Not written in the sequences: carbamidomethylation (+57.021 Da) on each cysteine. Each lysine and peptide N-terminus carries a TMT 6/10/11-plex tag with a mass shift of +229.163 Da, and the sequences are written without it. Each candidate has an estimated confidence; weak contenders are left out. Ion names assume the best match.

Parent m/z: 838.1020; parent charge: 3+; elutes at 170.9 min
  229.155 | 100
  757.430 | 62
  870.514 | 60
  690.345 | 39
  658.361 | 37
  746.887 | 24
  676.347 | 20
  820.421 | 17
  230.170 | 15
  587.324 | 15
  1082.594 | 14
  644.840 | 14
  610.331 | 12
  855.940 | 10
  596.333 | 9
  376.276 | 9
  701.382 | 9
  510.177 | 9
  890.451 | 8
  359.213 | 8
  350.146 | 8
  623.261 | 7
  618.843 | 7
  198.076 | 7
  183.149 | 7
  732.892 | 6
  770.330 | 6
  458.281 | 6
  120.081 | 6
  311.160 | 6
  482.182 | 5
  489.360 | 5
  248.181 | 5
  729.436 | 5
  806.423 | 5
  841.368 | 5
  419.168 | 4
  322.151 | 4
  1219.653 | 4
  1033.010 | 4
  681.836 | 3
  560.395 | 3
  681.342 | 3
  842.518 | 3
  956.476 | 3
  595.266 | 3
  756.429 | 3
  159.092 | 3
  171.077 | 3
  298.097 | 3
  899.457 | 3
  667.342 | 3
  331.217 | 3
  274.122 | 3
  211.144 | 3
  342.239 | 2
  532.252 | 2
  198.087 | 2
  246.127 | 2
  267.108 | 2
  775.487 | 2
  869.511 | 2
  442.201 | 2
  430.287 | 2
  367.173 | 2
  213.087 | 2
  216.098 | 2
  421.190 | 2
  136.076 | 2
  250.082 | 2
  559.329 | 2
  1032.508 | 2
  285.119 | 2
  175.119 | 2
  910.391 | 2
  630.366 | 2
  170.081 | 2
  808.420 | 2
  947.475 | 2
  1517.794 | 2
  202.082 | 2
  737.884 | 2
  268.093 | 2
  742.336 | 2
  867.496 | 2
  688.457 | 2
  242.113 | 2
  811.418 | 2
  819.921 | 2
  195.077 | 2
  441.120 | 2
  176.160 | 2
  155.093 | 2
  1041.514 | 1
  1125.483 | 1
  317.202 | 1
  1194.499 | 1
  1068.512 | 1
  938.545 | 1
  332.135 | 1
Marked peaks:
mz,ion
229.155,y2 +PI
342.239,y3 +L
359.213,b1 +E
458.281,b2 +V
587.324,b3 +E
658.361,b4 +A
757.430,b5 +V
870.514,b6 +I
1082.594,b8 +PD
1219.653,b9 +H
610.331,b9++
690.345,b10++ +C
746.887,b11++ +I
820.421,b12++ +F
855.940,b13++ +A
899.457,b14++ +S
956.476,b15++ +N
211.144,y2-H2O
681.342,b10-H2O++
737.884,b11-H2O++
811.418,b12-H2O++
890.451,b14-H2O++
947.475,b15-H2O++
1041.514,b17-H2O++
331.217,a1
430.287,a2
559.329,a3
630.366,a4
729.436,a5
842.518,a6
198.087,NT-H2O internal
202.082,SN internal
213.087,PD internal
216.098,NT internal
246.127,CI-CO internal
274.122,CI internal
298.097,HC internal
350.146,PDH internal
421.190,CIF internal
510.177,PDHC internal
623.261,PDHCI internal
770.330,PDHCIF internal
120.081,Imm-F
230.170,tag ion
Possible peptides:
- EVEAVIPDHCIFASNTSALPI	high, 99%
Mods: only the fixed ones; Calculated mass: 2511.2882 Da; Matched intensity: 72%; Backbone bonds with an ion: 16 of 20; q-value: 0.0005; Organism: Homo sapiens; Neutral mass: 2511.284 Da; Cleavage: one end was not made by the enzyme; Stretches of unproven order: P7-D8, T16-A18, P20-I21

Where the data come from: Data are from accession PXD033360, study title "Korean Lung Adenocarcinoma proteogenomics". The specimen is from Homo sapiens. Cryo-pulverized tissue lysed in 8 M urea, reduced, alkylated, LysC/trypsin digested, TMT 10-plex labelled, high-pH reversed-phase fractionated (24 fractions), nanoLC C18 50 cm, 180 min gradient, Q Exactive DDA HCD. Peptides were produced with trypsin as the protease. Spectra were recorded on Q Exactive using HCD fragmentation.